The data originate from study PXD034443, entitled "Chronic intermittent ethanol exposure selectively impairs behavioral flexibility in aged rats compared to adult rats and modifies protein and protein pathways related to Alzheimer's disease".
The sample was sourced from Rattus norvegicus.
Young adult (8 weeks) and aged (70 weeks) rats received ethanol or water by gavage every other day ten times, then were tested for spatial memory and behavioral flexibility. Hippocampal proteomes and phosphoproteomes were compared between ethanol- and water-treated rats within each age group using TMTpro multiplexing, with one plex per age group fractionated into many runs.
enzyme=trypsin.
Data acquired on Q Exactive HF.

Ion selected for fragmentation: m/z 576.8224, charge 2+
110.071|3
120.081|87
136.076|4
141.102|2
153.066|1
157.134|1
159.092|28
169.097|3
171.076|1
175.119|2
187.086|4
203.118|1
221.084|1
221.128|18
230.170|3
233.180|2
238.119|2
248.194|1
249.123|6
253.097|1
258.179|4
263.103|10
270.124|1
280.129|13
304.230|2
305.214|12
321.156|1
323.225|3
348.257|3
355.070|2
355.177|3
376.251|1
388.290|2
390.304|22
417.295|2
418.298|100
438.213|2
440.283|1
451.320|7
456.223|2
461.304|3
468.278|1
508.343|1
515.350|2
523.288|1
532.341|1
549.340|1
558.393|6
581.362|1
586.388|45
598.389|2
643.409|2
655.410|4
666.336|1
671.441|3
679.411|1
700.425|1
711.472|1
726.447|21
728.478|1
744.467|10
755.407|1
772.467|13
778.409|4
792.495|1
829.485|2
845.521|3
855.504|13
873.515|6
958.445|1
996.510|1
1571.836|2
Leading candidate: (tmtpro)-IPAWTFN - 0.85; else other - 0.15
Precursor error: +0.2 ppm | Explained intensity: 76% | Protein: Family with sequence similarity 171, member B (Fam171b, D3ZTG3) | Protein's organism: Rattus norvegicus | Order not fixed by the main ion series: F6-N7
Marked peaks: {"imm(F)": 120.08, "int. PA-CO": 141.10, "imm(W)": 159.09, "int. PA": 169.10, "int. TF-CO": 221.13, "int. TF": 249.12, "y2-NH3": 263.10, "y2": 280.13, "tag ion": 305.21, "int. PAW": 355.18, "a1": 390.30, "b1": 418.30, "int. PAWT": 456.22, "b2": 515.35, "a3": 558.39, "b3": 586.39, "b4": 772.47, "a5": 845.52, "b5-H2O": 855.50, "b5": 873.52}